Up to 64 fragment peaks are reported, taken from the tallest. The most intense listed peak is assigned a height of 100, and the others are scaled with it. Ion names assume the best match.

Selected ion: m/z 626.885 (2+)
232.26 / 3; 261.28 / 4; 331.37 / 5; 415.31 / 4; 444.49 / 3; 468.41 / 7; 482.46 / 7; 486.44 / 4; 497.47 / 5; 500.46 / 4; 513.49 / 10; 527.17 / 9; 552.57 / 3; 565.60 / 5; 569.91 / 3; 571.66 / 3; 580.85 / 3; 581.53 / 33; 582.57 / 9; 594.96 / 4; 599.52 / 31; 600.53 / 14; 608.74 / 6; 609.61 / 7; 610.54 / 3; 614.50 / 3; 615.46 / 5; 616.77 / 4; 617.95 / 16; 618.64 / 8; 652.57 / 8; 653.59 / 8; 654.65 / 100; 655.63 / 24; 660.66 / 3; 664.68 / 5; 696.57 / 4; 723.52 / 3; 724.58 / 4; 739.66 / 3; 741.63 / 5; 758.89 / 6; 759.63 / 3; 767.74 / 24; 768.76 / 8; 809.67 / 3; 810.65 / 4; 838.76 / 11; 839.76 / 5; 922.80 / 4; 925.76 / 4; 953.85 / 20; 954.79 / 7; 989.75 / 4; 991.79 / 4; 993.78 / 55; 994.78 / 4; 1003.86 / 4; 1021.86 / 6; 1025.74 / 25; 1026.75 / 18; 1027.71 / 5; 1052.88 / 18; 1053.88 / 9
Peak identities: y2 +GR at 232.26, y3 +V at 331.37, y4 +L at 444.49, y6 +PL at 654.65, y7 +L at 767.74, y8 +A at 838.76, y9 +D at 953.85, y10 +V at 1052.88, y10^2 at 527.17, b4 at 415.31, b5 +A at 486.44, b6 +L at 599.52, b7 +P at 696.57, b8 +L at 809.67, b9 +L at 922.80, b10 +V at 1021.86, b5-H2O at 468.41, b6-H2O at 581.53, b10-H2O at 1003.86, precursor-H2O^2 at 617.95, b6-H2O 13C at 582.57, b6 13C at 600.53, y6 13C at 655.63, y7 13C at 768.76, y8 13C at 839.76, y9 13C at 954.79, y10 13C at 1053.88
Likeliest peptide: VTVDALPLLVGR (confident)
Theoretical neutral mass: 1251.7551 Da
Bond coverage: 9 of 11
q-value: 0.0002
Stretches of unproven order: V1-T2, G11-R12

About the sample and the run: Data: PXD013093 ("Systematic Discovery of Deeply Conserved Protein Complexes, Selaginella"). The material is from Selaginella moellendorffii. Sample conditions: run type: fraction series; material: green tissue; extract: native protein extract, size exclusion chromatography; fraction: SEC fraction 23. The peptides come from proteins digested with trypsin. Data acquired on Orbitrap Fusion Lumos. Fragment masses are of low resolution, good to about 0.5 m/z.